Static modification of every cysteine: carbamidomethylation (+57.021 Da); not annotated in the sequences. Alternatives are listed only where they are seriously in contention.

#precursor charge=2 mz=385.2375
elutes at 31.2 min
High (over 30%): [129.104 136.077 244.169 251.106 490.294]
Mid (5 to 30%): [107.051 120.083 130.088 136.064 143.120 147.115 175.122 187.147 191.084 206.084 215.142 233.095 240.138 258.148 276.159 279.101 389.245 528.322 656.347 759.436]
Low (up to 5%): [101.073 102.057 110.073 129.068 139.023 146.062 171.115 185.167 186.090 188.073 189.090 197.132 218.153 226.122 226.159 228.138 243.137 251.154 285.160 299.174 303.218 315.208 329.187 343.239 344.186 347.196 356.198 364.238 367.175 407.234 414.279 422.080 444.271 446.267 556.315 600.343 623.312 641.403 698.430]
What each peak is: y1 (147.115), y2 (244.169), y3 (343.239), y4 (414.279), y5 (528.322), y6 (641.403), y7 (698.430), b2 (129.068), b4 (356.198), y1-H2O (129.104), y1-NH3 (130.088), y2-H2O (226.159), a2 (101.073)
Putative IDs:
#1 AGLNAVPK - firm, 99%
PTMs: none
Chemical formula: C34H60N10O10
Monoisotopic mass: 768.4494 Da
Matched intensity: 24%
Bonds covered: 7 of 7
Measured neutral mass: 768.460 Da

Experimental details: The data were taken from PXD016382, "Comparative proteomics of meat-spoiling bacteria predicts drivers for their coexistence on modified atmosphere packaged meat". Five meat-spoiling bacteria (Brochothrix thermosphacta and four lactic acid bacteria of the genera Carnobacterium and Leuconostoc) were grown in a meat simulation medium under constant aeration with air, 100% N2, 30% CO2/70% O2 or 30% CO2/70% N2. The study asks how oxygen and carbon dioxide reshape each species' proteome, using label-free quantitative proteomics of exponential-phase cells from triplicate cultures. Recorded for this sample: material: bacterial cells; medium: meat simulation medium; time: exponential growth phase. Digestion protease: trypsin. Acquired on Q Exactive HF-X with HCD.